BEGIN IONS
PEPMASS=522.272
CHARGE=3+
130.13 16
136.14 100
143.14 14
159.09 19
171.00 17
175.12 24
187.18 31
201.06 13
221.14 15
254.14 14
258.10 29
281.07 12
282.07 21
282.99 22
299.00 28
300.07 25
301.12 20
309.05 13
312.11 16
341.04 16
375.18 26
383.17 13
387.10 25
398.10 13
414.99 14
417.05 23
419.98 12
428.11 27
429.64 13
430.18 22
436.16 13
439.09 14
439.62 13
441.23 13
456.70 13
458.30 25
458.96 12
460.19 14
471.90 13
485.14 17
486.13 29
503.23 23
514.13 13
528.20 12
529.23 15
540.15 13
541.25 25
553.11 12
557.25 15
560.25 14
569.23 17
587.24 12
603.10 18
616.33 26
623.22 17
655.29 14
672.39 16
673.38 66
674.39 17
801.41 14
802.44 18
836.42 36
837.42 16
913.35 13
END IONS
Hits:
1. WAEVATAYGLQVEK - 0.99
PTMs: none
Chemical formula: C72H109N17O22
Calculated mass: 1563.7933 Da
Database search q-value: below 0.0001
Source protein: Serine--glyoxylate transaminase (Tery_3167, Q10ZM9)
Residues: 93-106
Organism: Trichodesmium erythraeum
Observed mass: 1563.794 Da
Order not shown by the fragments: W1-A2, V4-A5, T6-A7, V12-K14
Peaks accounted for:
imm(Y)	136.14
y_6	673.38
y_7	836.42
b_2	258.10
y_5	616.33
y_3	375.18
b_3	387.10
y_4	503.23
imm(W)	159.09
y_6 isotope	674.39
y_7 isotope	837.42
a_5	529.23
b_5	557.25
y_6-H2O	655.29

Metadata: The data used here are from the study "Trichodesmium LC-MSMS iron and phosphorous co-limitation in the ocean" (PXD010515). Origin (species): Trichodesmium erythraeum IMS101. Conditions of this sample: strain: IMS101. Digestion enzyme: trypsin. The instrument was Orbitrap Fusion. Low-resolution MS/MS; allow 0.5 m/z on fragment masses.